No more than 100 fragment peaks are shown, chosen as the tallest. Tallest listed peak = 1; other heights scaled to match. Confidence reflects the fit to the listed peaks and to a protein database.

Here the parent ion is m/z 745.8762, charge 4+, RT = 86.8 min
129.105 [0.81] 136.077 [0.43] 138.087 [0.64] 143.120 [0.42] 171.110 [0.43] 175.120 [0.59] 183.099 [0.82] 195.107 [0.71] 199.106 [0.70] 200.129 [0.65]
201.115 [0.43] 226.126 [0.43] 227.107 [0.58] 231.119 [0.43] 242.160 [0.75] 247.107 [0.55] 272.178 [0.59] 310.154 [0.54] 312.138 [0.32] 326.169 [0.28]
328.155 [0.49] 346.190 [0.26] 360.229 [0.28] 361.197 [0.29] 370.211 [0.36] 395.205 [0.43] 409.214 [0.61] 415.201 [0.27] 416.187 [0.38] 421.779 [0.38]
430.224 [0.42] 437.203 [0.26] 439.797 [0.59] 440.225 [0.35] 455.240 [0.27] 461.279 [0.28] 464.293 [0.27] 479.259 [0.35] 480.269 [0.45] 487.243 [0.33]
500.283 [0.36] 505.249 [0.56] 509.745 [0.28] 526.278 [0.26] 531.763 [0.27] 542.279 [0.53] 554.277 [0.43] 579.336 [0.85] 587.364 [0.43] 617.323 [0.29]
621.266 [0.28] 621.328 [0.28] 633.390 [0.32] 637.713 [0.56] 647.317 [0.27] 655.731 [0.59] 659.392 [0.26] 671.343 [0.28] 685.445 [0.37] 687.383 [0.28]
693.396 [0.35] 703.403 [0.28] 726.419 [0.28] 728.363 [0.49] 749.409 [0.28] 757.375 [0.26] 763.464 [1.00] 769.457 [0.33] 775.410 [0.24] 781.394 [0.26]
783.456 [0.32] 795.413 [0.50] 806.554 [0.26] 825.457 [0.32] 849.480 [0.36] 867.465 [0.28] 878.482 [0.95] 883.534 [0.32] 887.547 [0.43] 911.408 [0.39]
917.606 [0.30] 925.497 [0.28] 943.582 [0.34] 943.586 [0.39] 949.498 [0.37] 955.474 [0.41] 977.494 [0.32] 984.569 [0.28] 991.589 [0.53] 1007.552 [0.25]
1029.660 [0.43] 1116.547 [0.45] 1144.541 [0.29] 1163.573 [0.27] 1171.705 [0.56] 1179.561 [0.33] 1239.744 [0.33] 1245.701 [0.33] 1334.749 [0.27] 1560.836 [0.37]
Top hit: EAEYTELGLSPETPETELIDAIVAHPR, 90%
Modified residues: none
Calculated mass: 2979.4713 Da
Precursor mass error: +1.5 ppm
Intensity explained: 12%
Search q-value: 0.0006
Taxon: Corynebacterium glutamicum
Measured neutral mass: 2979.476 Da
Peak assignments:
y1: 175.120
y4: 480.269
y5: 579.336
y7: 763.464
y8: 878.482
y12: 1334.749
y14: 1560.836
Y immonium: 136.077

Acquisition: The sample is from Corynebacterium glutamicum ATCC 13032. Recorded for this sample: strain: ATCC 13032; genotype: wild type; material: cells; medium: glucose minimal medium; time: late exponential phase; treatment: regular iron; dose: 36 µM iron. The digesting enzyme was trypsin. Data were collected on TripleTOF 6600.